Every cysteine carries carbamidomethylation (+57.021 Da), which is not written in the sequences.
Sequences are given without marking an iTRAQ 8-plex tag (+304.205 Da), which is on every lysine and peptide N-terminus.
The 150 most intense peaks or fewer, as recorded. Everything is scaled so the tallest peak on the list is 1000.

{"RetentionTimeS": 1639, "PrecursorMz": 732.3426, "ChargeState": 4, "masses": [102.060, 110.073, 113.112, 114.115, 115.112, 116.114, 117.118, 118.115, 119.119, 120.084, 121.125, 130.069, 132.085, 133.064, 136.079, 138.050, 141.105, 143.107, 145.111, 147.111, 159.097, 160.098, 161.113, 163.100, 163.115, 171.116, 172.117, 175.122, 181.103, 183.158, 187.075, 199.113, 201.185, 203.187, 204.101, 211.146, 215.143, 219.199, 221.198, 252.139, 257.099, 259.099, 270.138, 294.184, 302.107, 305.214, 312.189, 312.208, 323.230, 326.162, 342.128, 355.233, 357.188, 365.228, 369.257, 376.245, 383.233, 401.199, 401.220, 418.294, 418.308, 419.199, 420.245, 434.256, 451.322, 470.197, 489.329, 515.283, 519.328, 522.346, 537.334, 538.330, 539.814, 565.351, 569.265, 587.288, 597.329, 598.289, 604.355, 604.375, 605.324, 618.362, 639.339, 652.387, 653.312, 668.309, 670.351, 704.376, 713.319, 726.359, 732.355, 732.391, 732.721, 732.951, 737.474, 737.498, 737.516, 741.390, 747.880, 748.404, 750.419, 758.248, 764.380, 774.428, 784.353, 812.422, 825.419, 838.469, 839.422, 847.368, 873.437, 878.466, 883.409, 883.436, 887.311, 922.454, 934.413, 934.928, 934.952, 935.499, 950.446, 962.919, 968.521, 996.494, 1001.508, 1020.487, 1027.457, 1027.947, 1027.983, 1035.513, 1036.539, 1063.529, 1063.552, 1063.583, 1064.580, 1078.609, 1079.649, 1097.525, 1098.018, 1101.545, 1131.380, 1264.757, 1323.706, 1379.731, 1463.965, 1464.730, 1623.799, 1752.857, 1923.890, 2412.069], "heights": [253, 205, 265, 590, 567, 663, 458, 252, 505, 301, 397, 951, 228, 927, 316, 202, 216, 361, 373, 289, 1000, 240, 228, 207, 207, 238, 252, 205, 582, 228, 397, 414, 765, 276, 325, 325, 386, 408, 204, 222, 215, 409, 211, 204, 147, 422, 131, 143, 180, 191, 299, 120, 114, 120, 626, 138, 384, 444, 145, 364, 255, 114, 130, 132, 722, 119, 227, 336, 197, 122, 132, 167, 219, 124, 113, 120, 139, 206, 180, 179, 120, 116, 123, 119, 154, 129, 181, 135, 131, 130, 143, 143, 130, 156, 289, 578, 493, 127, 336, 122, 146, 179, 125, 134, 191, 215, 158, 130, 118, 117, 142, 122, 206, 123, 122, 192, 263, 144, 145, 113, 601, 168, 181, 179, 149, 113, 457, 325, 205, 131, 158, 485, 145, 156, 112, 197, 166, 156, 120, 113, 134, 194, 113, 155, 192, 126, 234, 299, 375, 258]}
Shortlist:
1. KPEDWDDEEDGEWTAPTIAN	0.80
Precursor neutral mass: 2925.341 Da
Interpreted peaks:
113.112 → tag reporter
114.115 → tag reporter
115.112 → tag reporter
116.114 → tag reporter
117.118 → tag reporter
118.115 → tag reporter
119.119 → tag reporter
204.101 → y2
369.257 → b1 2+
401.199 → y4-NH3
515.283 → y5
539.814 → b4 2+
670.351 → y7-NH3
737.516 → b1
747.880 → b7 2+
812.422 → b8 2+
873.437 → y8
1027.457 → b12 2+
1078.609 → b4
1379.731 → b6
1623.799 → b8
1752.857 → b9
2412.069 → b15

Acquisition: The sample analysed here came from Arachis hypogaea. Conditions of this sample: run type: fraction series; material: shell; extract: high-pH reversed-phase peptide fraction; itraq channels: mixed treatment conditions. Peptides were produced with trypsin as the protease. Analysis was carried out on TripleTOF 5600.